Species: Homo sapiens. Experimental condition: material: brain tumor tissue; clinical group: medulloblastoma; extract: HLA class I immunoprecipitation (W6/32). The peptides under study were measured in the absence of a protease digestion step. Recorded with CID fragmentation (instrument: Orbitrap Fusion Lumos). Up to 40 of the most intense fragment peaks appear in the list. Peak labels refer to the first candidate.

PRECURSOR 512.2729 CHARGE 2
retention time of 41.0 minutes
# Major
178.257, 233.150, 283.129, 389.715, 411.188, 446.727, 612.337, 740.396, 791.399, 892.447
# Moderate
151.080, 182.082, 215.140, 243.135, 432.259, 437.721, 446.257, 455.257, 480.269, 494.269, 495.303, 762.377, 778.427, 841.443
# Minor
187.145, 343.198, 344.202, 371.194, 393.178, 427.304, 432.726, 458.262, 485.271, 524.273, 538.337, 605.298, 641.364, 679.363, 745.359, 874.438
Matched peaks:
* 233.15 = y2
* 458.26 = b4
* 605.30 = b5
* 791.40 = b7
* 892.45 = b8
* 446.73 = b8^2
* 215.14 = y2-H2O
* 874.44 = b8-H2O
* 437.72 = b8-H2O^2
Assignment: KLSEM(+15.99)SVTL
Conf.: 0.99
Modified residues: oxidation on M5
Explained intensity: 37%
Bonds covered: 4 of 8
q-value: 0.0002
Species: Homo sapiens
Observed mass: 1022.531 Da
Order not fixed by the main ion series: K1-E4, S6-V7